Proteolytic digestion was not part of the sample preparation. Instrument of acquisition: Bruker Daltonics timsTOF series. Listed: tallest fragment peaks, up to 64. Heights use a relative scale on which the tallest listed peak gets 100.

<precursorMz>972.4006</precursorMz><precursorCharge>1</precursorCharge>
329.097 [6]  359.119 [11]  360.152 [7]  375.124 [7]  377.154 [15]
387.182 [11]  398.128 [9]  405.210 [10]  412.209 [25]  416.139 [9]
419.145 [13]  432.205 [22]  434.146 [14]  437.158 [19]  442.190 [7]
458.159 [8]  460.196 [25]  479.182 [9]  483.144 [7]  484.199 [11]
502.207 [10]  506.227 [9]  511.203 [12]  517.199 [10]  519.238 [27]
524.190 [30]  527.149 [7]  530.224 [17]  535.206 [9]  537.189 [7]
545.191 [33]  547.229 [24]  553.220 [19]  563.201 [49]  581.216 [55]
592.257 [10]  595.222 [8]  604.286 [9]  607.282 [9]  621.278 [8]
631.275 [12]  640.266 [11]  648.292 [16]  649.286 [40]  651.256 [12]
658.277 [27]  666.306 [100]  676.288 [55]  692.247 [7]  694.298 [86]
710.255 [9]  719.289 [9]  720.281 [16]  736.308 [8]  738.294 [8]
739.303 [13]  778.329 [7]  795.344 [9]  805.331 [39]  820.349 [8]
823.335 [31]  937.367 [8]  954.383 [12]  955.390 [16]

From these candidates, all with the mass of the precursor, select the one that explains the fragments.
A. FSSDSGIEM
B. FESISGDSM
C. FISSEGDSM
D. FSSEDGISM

A = FSSDSGIEM.

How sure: 0.99
Peak labels: 666.306 (a7), 694.298 (b7), 676.288 (b7-H2O), 581.216 (b6), 563.201 (b6-H2O), 805.331 (b8-H2O), 823.335 (b8), 524.190 (b5), 553.220 (a6), 437.158 (b4), 720.281 (y7-H2O), 419.145 (b4-H2O), 954.383 (p-H2O), 651.256 (y6), 387.182 (internal SGIE), 795.344 (a8), 738.294 (y7)